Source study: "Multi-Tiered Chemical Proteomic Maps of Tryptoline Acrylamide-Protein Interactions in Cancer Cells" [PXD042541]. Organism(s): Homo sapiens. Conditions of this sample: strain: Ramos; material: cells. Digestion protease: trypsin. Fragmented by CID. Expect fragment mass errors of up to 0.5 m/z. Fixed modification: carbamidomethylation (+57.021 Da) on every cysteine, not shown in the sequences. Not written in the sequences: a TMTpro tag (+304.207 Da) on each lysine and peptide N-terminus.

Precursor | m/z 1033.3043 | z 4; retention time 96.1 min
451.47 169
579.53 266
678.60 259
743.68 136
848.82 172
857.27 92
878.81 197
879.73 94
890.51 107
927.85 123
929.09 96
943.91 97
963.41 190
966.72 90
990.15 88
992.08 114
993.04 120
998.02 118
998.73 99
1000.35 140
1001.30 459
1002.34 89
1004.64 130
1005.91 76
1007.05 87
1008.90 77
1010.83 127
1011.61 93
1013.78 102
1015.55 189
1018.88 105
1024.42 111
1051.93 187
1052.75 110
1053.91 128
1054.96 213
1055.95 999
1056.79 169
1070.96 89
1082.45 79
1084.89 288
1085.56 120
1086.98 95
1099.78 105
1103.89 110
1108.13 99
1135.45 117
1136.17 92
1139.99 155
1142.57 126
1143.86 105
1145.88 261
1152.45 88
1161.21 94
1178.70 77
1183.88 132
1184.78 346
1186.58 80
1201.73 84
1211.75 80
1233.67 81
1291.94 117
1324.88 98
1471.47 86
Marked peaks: 451.47 (y1) | 579.53 (y2) | 678.60 (y3) | 878.81 (y5) | 1010.83 (y15++) | 1211.75 (b5) | 992.08 (b14++) | 1055.95 (b15++) | 1291.94 (b19++) | 879.73 (y5 M+1)
Candidates, best first:
- KTQ[Deamidated]EDTSSPLSAAGQPENMDSQQLVSLVQK (confidence 35%)
- KTQEDTSSPLSAAGQPENMDSQQLVSLVQK isolated at M+1 (confidence 30%)